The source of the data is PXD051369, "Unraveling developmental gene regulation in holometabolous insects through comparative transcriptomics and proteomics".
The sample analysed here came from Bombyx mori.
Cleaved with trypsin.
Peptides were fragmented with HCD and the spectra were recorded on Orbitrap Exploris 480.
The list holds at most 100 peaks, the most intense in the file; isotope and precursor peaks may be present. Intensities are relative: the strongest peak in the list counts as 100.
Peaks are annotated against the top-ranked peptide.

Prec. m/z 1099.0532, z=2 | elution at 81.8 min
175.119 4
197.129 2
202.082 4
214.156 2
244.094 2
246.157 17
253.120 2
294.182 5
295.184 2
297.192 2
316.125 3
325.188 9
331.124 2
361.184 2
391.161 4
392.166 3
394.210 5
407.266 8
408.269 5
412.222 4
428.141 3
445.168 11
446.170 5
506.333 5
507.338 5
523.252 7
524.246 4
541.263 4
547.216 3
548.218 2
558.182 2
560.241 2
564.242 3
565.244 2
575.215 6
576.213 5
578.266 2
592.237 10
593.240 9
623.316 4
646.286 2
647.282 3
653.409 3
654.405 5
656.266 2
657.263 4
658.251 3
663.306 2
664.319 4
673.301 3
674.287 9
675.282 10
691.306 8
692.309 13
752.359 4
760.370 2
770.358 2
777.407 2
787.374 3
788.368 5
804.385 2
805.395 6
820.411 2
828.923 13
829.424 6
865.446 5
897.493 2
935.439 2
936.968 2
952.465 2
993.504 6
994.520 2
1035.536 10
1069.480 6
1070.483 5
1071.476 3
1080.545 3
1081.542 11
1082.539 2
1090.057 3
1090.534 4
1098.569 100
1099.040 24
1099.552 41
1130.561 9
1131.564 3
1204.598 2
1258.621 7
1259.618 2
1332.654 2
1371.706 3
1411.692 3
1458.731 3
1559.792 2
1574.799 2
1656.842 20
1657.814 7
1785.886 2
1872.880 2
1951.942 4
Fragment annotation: [(175.119, "y1 +R"), (246.157, "y2 +A"), (361.184, "y3 +D"), (524.246, "y4 +Y"), (623.316, "y5 +V"), (752.359, "y6 +E"), (865.446, "y7 +L"), (993.504, "y8 +Q"), (1130.561, "y9 +H"), (1258.621, "y10 +Q"), (1371.706, "y11 +L"), (1458.731, "y12 +S"), (1559.792, "y13 +T"), (1656.842, "y14 +P"), (828.923, "y14(2+)"), (1785.886, "y15 +E"), (936.968, "y16(2+) +S"), (197.129, "b2 +(+26.02)-LG"), (325.188, "b3 +Q"), (412.222, "b4 +S"), (541.263, "b5 +E"), (1204.598, "b11"), (1332.654, "b12 +Q"), (1574.799, "b14 +LE"), (1951.942, "b17 +VYD"), (820.411, "y14-NH3(2+)"), (394.210, "b4-H2O"), (523.252, "b5-H2O"), (297.192, "a3"), (1090.534, "p-NH3(2+)"), (829.424, "y14(2+)+i"), (1131.564, "y9+i"), (1259.618, "y10+i")]
Candidate: (+26.02)-LGQSEPTSLQHQLEVYDAR - 0.80